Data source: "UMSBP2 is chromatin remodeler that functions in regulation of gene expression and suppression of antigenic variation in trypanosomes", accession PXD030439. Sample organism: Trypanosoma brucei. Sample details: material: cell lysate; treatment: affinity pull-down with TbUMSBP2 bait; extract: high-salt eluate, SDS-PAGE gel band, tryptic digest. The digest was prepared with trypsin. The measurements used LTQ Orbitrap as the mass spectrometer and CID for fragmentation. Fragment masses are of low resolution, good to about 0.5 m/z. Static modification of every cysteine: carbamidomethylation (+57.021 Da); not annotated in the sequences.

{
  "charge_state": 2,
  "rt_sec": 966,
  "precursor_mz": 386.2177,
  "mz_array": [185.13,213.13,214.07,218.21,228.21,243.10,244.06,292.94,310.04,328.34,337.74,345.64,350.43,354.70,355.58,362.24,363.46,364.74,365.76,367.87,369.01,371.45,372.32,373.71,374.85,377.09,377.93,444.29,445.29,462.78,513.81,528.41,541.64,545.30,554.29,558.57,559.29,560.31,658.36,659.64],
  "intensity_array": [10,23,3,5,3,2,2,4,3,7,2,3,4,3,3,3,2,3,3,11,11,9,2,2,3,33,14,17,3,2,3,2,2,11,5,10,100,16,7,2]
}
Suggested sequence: IVDPEAK [95%]
Theoretical neutral mass: 770.4174 Da
Precursor mass error: +4.4 ppm
Intensity explained: 64%
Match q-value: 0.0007
Precursor neutral mass: 770.421 Da
Fragment annotation:
559.29,y5
377.09,precursor-H2O^2
213.13,b2
444.29,y4
560.31,y5 13C
185.13,a2
328.34,b3
658.36,y6
554.29,b5
218.21,y2
445.29,y4 13C